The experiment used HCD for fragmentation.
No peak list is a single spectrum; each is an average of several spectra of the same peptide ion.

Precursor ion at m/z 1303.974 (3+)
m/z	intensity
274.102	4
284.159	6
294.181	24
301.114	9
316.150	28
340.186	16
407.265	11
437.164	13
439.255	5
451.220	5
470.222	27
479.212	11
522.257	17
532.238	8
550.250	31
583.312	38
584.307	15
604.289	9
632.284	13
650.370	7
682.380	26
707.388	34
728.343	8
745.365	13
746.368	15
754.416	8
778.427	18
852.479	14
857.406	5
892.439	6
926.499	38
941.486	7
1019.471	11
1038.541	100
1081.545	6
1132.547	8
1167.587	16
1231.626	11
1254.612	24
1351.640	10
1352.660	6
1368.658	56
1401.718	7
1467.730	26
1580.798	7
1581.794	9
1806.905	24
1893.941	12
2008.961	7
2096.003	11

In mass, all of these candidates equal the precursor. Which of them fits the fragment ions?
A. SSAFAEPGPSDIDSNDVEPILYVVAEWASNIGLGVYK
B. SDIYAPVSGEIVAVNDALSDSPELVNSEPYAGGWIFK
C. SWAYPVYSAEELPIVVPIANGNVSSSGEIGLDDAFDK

B; SDIYAPVSGEIVAVNDALSDSPELVNSEPYAGGWIFK. b and y ions matched to peaks: 1 for A, 25 for B and 1 for C.

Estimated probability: 0.99
Interpreted peaks: 294.181 (y2); 407.265 (y3); 650.370 (y5); 707.388 (y6); 778.427 (y7); 941.486 (y8); 1038.541 (y9); 1167.587 (y10); 584.307 (y10++); 1254.612 (y11); 1368.658 (y12); 1467.730 (y13); 1580.798 (y14); 1806.905 (y16); 1893.941 (y17); 2008.961 (y18); 2096.003 (y19); 316.150 (b3); 479.212 (b4); 550.250 (b5); 746.368 (b7); 1019.471 (b10); 1132.547 (b11); 1231.626 (b12); 1401.718 (b14); 1351.640 (y12-NH3); 532.238 (b5-H2O); 451.220 (a4); 522.257 (a5); 274.102 (int. SGE); 284.159 (int. PVS); 301.114 (int. NDA); 340.186 (int. PEL); 439.255 (int. PELV); 470.222 (int. PVSGE); 583.312 (int. PVSGEI); 632.284 (int. PYAGGW); 1352.660 (y12-NH3 iso1); 1581.794 (y14 iso1)